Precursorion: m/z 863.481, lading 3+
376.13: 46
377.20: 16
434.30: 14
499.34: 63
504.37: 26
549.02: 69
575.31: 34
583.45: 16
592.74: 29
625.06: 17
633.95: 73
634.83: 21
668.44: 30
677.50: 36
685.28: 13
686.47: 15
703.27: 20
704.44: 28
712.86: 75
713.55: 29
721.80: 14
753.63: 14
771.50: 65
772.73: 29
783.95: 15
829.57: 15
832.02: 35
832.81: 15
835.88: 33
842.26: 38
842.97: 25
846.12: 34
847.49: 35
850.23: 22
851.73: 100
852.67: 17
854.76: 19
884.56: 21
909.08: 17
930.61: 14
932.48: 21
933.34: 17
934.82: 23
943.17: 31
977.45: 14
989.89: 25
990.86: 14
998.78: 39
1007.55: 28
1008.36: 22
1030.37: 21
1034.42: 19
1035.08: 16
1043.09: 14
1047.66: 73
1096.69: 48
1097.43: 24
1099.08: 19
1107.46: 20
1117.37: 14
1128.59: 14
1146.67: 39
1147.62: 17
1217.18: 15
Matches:
* (tmt)-AAQK(ac)TLLVSTSAVDNNEAQK(tmt): high
PTMs: a TMT 6/10/11-plex tag on the N-terminus, acetylation on K4 and a TMT 6/10/11-plex tag on K20
Formula: C105[13C]8H192N28[15N]2O38
Monoisotopic mass: 2587.4223 Da
Explained intensity: 46%
Bonds covered: 11 of 19
Peak annotations: 376.13 is y1+, 377.20 is y1+ iso1, 499.34 is b7++, 504.37 is y2+, 549.02 is b8++, 575.31 is y3+, 633.95 is b10-H2O++, 677.50 is b11-H2O++, 686.47 is b11++ or y4-H2O+, 703.27 is y11++, 704.44 is y4+, 771.50 is b5+ or b13++, 884.56 is b6+, 932.48 is y6+, 943.17 is b16++, 998.78 is b17-H2O++, 1007.55 is b17++, 1043.09 is b18++, 1047.66 is y7+, 1096.69 is b8+, 1128.59 is y8-H2O+, 1146.67 is y8+, 1147.62 is y8+ iso1

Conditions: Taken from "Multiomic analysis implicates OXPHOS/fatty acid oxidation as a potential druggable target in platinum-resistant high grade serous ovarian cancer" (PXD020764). The material is from Homo sapiens. Sample conditions: material: cells; health: high grade serous ovarian cancer; extract: acetyl-lysine peptide enrichment (acetylome); multiplexed conditions: cell line pairs (platinum-sensitive and resistant), carboplatin 8 h, 24 h or vehicle, plus bridge channel. For digestion, trypsin was used. Instrument and fragmentation method: Orbitrap Fusion, CID. The fragment scans are low resolution (about ±0.5 m/z).